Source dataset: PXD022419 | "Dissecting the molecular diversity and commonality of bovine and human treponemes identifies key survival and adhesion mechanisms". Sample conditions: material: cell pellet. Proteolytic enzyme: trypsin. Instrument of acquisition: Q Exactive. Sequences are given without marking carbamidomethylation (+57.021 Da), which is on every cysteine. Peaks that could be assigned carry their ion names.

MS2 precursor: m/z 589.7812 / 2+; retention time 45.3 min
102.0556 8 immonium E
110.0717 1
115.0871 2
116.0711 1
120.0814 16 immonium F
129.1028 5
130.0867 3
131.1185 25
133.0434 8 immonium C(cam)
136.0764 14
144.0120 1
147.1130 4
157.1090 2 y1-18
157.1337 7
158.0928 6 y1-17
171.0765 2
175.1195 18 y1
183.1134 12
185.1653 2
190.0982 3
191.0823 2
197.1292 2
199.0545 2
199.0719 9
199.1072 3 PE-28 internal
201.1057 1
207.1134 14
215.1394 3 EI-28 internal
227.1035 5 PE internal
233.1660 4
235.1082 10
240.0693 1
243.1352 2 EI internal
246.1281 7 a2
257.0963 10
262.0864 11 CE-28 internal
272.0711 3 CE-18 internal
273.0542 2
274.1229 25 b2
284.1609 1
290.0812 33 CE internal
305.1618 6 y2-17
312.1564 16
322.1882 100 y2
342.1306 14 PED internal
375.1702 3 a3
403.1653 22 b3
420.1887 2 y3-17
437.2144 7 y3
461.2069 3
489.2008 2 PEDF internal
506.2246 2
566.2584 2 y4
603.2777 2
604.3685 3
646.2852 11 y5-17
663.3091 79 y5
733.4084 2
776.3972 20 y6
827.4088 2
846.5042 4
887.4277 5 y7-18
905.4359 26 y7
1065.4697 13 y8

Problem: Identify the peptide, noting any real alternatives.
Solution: ICEIPEDFR (0.99)

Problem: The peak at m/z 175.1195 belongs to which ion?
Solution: The ion observed at m/z 175.1195 is y1. It represents the last residue (R), charge 1+.